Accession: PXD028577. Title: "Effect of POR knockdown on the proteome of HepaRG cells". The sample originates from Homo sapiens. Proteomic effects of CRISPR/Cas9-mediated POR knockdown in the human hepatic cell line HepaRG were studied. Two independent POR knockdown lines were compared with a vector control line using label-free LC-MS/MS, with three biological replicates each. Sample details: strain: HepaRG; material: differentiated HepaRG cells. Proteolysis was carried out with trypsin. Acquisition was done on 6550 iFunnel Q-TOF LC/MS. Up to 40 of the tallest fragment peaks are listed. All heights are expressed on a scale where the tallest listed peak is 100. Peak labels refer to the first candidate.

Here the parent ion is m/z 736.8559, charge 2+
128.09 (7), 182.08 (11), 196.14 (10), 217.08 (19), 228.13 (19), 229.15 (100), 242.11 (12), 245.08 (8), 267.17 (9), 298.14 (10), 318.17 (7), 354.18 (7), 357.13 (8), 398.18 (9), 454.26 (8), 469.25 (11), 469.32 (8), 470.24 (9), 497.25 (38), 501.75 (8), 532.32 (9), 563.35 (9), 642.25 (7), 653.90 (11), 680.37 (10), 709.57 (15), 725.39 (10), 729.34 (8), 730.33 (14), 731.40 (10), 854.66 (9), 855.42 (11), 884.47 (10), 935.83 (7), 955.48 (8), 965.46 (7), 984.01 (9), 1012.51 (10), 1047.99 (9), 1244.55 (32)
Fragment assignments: {"y2+ +PI": 229.15, "y6+": 725.39, "b2+ +DE": 245.08, "b11+": 1244.55, "a2+": 217.08, "int PWN": 398.18, "int VPWN": 497.25}
Top candidate: DEPGSYVPWNVPI
Assignment confidence: 90%
Other candidates: n/a
Elemental formula: C69H97N15O21 | Theoretical neutral mass: 1471.6983 Da | Bond coverage: 3 of 12 | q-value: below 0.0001 | From protein: Aldehyde oxidase (AOX1, Q06278) | Taxon: Homo sapiens | Observed mass: 1471.697 Da | Order taken from the database: D1-E2, P3-V7, P8-V11, P12-I13